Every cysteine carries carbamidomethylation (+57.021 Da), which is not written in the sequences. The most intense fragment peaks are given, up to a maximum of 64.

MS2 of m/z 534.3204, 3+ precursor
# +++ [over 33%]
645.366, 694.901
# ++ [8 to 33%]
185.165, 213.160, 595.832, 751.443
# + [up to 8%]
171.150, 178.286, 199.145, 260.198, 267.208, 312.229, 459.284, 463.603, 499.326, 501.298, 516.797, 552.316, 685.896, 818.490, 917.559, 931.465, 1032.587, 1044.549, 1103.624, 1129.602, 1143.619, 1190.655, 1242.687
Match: VLVVSADVYRPAAIK
Assignment confidence: very strong, 99%
Formula: C74H125N19O20
Theoretical neutral mass: 1599.9348 Da
Error: +2.8 ppm
Explained intensity: 96%
Bond coverage: 10 of 14
Fragment ions:
171.150,int VV-CO
185.165,a2
199.145,int VV
213.160,b2
260.198,y2
312.229,b3
459.284,y8²⁺
463.603,y13³⁺
499.326,y5
501.298,y14³⁺
516.797,y9²⁺
552.316,y10²⁺
595.832,y11²⁺
645.366,y12²⁺
685.896,y13-H2O²⁺
694.901,y13²⁺
751.443,y14²⁺
818.490,y7
917.559,y8
1032.587,y9
1103.624,y10
1190.655,y11

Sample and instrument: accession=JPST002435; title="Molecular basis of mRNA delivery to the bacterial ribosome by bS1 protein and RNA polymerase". The analysed material came from Escherichia coli. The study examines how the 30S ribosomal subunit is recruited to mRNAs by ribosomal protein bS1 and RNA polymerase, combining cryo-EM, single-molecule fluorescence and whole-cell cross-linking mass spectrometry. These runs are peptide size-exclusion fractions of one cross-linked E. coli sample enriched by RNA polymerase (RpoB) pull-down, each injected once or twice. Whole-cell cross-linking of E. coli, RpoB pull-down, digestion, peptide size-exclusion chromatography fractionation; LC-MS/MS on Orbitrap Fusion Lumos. Experimental condition: fraction: peptide SEC fraction 10. The digest was prepared with trypsin. Spectra from Orbitrap Fusion Lumos, fragmentation method HCD.